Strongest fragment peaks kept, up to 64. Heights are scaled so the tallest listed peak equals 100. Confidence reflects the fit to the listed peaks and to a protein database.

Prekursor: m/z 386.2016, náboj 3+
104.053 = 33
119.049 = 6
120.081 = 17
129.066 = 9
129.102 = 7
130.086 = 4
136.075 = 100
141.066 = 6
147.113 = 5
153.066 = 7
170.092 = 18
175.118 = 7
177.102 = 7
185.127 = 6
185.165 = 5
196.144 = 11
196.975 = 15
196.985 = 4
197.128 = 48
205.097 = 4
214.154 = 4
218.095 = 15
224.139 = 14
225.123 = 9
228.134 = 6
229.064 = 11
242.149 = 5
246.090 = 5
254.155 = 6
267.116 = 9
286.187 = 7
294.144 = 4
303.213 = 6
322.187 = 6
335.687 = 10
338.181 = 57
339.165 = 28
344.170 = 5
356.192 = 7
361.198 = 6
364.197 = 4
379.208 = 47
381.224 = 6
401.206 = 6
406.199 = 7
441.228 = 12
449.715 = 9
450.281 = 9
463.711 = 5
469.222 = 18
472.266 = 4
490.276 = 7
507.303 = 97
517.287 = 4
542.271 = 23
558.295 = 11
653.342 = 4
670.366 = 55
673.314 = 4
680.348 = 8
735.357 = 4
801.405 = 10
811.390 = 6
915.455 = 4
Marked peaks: {"immonium M": 104.053, "immonium F": 120.081, "y1-H2O": 129.102, "y1-NH3": 130.086, "immonium Y": 136.075, "y1": 147.113, "GF-CO internal": 177.102, "GF internal": 205.097, "a2": 214.154, "NM-CO internal": 218.095, "b2-H2O": 224.139, "b2-NH3": 225.123, "LN internal": 228.134, "b2": 242.149, "NM internal": 246.090, "y4 2+": 254.155, "y2-NH3": 286.187, "y2": 303.213, "y5 2+": 335.687, "b3-H2O": 338.181, "b3-NH3": 339.165, "b3": 356.192, "GFR internal": 361.198, "y6 2+": 401.206, "y7-NH3 2+": 449.715, "y3": 450.281, "b4-H2O": 469.222, "y4-NH3": 490.276, "y4": 507.303, "y5-NH3": 653.342, "y5": 670.366, "y6": 801.405, "y7": 915.455}
Plausible peptides:
- QLNMYGFRK (99%)
Mods: none
Backbone bonds with an ion: 7 of 8
Precursor neutral mass: 1155.583 Da
Order not shown by the fragments: Q1-L2

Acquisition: The sample under study is from Homo sapiens. Sample conditions: strain: HEK293; material: cells; extract: total proteome; method: SILAC labelling; fraction: 01. Proteolysis was carried out with trypsin. The spectra were recorded with HCD fragmentation.